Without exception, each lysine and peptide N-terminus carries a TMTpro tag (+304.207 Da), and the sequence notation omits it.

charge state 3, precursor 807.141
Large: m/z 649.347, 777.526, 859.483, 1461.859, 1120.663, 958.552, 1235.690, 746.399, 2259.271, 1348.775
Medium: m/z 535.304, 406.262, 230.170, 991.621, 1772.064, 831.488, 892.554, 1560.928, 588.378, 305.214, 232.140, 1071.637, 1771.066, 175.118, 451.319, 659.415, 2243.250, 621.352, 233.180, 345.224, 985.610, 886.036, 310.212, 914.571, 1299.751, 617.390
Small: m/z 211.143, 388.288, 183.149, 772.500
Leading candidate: TENPLVLIDEVDKIGR
How sure: 0.99
Calculated mass: 2418.3979 Da
Protein match: Lon protease homolog, mitochondrial (Lonp1, Q8CGK3)
Protein positions: 571-586
Taxon: Mus musculus
Observed mass: 2418.401 Da
Fragment ions: y1 = 175.118, int(PL-CO) = 183.149, int(PL) = 211.143, y2 = 232.140, intact tag = 305.214, int(PLV) = 310.212, y3 = 345.224, b1 = 406.262, b2 = 535.304, a3 = 621.352, b3 = 649.347, b4 = 746.399, y4 = 777.526, a5 = 831.488, b5 = 859.483, y13++ = 886.036, y5 = 892.554, b6 = 958.552, y6 = 991.621, b7 = 1071.637, y7 = 1120.663, y8 = 1235.690, b9 = 1299.751, y9 = 1348.775, y10 = 1461.859, y11 = 1560.928, y13 = 1771.066, y13 iso1 = 1772.064

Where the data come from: The sample derives from Mus musculus. Sample details: strain: C57BL/6J; genotype: wild type; mixed in run: ages 6, 15, 24 and 30 months. Digest: trypsin. MS/MS acquired on Orbitrap Fusion Lumos.